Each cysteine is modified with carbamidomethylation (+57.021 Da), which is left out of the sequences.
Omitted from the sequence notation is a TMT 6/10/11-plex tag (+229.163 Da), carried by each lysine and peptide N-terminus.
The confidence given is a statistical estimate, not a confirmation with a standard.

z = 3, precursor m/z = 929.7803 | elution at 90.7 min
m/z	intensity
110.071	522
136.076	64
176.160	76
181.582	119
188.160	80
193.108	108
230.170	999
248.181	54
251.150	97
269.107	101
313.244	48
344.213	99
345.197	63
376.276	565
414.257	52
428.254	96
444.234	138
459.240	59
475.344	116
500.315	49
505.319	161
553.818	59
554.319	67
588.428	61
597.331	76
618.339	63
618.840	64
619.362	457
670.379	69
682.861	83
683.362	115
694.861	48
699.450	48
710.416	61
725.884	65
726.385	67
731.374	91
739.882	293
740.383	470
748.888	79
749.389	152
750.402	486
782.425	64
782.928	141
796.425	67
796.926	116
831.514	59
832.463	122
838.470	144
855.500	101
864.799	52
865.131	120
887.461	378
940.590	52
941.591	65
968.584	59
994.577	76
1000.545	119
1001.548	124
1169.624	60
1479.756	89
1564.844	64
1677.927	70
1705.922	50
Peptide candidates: {"NRNLQLS[Phospho]S[Phospho]EENIIHMNEK": "99%"}
Modified residues: phosphorylation on S7 and phosphorylation on S8; Molecular formula: C105[13C]8H191N31[15N]2O42P2S; Monoisotopic mass: 2786.3229 Da; Share of listed intensity explained: 53%; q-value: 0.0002; Observed mass: 2786.319 Da
Annotation:
- y1 +K, 376.276
- y2 +E, 505.319
- y3 +N, 619.362
- y4 +M, 750.402
- y5 +H, 887.461
- y5^2, 444.234
- y6 +I, 1000.545
- b1 +N, 344.213
- b2 +R, 500.315
- b5 +NLQ, 855.500
- b5^2, 428.254
- b6 +L, 968.584
- b3-NH3, 597.331
- b4-NH3, 710.416
- b5-NH3, 838.470
- a6, 940.590
- imm. H, 110.071
- whole tag, 230.170
- y6 iso1, 1001.548

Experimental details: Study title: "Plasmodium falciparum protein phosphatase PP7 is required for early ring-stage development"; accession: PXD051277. The sample was obtained from Plasmodium falciparum 3D7. Sample conditions: strain: 3D7 DiCre PP7-HA:loxP; material: schizonts (saponin-lysed parasite pellet); medium: RPMI 1640 with Albumax II in human erythrocytes; extract: SMOAC phosphopeptide enrichment, basic reversed-phase fractionation; tmt channels: vehicle (DMSO) vs rapamycin-induced PP7 disruption, 5 each; fraction: fraction 4. Digested with trypsin. MS instrument: Orbitrap Eclipse | fragmentation: HCD.